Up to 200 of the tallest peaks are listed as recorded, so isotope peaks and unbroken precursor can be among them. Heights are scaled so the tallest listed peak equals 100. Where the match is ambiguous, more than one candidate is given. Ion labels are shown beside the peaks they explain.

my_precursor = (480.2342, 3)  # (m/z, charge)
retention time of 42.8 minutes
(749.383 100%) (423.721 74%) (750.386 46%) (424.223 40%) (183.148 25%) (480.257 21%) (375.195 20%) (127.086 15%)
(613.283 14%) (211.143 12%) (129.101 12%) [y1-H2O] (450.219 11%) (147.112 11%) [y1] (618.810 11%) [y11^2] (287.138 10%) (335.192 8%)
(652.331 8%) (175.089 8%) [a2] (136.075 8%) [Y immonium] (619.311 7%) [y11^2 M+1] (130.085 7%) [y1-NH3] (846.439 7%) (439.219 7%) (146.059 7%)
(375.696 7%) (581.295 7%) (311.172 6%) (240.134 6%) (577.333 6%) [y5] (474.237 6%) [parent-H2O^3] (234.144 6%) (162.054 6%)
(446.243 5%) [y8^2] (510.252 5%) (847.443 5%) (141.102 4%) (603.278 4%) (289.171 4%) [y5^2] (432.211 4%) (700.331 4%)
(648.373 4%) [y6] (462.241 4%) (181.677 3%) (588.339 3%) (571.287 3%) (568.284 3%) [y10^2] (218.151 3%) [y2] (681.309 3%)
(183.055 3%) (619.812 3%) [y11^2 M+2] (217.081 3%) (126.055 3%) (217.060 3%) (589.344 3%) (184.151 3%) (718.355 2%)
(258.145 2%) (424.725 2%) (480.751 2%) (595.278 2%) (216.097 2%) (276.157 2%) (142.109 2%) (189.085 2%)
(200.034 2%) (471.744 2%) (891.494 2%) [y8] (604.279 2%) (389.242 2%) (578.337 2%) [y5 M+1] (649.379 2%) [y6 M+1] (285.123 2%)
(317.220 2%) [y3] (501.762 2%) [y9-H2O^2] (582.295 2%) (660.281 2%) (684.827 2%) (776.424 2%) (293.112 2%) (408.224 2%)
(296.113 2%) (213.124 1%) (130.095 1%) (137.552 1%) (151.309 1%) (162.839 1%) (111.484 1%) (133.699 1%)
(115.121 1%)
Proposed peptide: AMTDEDKAPYVAK, almost certain
Mods: none
Explained intensity: 16%
Bond coverage: 8 of 12
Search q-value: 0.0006
Protein match: High mobility group B protein 4 (HMGB4, Q42344)
Measured neutral mass: 1437.681 Da
Order taken from the database: A1-M2, D4-E5, D6-K7, P9-Y10

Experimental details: The sample is from Arabidopsis thaliana. Sample conditions: material: leaf; extract: anti-GFP immunoprecipitate, on-bead tryptic digest. The proteins had been digested by trypsin. Spectrometer: LTQ Orbitrap.